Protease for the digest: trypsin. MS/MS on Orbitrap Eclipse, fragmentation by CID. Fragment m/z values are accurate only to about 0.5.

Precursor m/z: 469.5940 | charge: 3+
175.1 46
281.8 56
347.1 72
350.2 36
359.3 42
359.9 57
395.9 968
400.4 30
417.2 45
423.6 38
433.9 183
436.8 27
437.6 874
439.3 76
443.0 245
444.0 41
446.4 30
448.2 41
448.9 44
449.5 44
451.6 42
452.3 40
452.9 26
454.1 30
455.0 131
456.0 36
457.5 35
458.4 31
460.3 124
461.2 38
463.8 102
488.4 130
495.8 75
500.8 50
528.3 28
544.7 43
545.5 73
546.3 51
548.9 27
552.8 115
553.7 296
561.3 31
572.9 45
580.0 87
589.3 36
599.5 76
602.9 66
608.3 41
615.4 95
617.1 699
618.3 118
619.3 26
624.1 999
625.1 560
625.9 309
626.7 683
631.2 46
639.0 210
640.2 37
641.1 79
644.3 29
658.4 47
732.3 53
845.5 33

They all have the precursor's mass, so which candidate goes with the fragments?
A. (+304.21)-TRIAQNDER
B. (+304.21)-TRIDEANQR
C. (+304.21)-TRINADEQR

Result: B, (+304.21)-TRIDEANQR.

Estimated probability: 99%
Annotation: 175.1 [y1], 395.9 [b4^2], 417.2 [y3], 460.3 [b5^2], 463.8 [precursor-18^3], 488.4 [y4], 552.8 [b7^2], 617.1 [b8^2 or y5], 732.3 [y6], 845.5 [y7]